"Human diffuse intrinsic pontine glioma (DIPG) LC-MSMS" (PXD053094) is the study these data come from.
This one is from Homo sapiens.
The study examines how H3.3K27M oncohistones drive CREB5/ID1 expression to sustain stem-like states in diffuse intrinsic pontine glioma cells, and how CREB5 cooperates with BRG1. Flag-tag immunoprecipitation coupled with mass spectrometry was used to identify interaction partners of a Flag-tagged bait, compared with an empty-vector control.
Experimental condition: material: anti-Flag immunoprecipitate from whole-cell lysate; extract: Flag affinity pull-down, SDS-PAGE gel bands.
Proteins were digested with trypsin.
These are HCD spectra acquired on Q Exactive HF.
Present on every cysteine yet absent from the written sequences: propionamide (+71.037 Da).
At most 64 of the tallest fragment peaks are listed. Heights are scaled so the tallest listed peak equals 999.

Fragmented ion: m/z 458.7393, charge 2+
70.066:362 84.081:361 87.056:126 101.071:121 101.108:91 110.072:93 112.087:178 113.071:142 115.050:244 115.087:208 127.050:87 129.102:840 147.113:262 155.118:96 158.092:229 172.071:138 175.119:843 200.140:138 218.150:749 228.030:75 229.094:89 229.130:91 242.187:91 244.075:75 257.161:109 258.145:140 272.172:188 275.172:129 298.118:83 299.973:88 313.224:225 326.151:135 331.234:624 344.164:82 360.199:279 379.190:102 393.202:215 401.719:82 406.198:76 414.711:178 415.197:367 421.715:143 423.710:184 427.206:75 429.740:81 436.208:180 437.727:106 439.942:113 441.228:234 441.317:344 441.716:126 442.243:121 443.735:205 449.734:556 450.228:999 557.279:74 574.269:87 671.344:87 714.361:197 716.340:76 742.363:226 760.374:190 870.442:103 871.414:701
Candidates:
- GGGGGSR[+28.0313]GGAR | fairly high
PTMs: dimethylation on R7 | Chemical formula: C34H61N17O13 | Calculated monoisotopic mass: 915.4635 Da | Precursor error: +0.6 ppm | Explained intensity: 34% | Protein match: KH domain-containing, RNA-binding, signal transduction-associated protein 1 (KHDRBS1, Q07666) | Protein positions: 46-56 | Stretches of unproven order: G5-R7, G8-A10
Explained peaks:
| m/z | ion |
|---|---|
| 87.056 | a2 |
| 112.087 | immonium R-NH3 |
| 115.050 | b2 |
| 158.092 | y1-NH3 |
| 172.071 | b3 |
| 175.119 | y1 |
| 229.094 | b4 |
| 229.130 | y2-NH3 |
| 360.199 | y4 |
| 393.202 | y9-NH3++ |
| 401.719 | y9++ |
| 421.715 | y10-NH3++ |
| 449.734 | precursor-H2O++ |
| 450.228 | precursor-NH3++ |
| 557.279 | b7 |
| 714.361 | a10 |
| 742.363 | b10 |